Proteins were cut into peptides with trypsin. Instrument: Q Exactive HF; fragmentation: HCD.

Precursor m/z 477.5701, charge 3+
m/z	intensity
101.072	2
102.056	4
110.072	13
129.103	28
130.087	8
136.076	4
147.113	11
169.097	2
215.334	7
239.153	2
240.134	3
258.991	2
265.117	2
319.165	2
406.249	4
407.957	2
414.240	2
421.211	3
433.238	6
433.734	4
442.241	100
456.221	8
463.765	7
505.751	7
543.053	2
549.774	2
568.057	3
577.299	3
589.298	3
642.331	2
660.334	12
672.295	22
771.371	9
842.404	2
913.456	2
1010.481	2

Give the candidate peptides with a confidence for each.
KYEPAAVSEHGDK
Match confidence: 0.99
Alternatives: none in contention

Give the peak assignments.
129.103  y1-H2O
672.295  y6
110.072  imm. H
660.334  b6
147.113  y1
771.371  y7
130.087  y1-NH3
456.221  y4
505.751  y10^2
136.076  imm. Y
102.056  imm. E
421.211  b3
240.134  internal-PAA
589.298  b5
842.404  y8
319.165  y3
1010.481  y10
913.456  y9
642.331  b6-H2O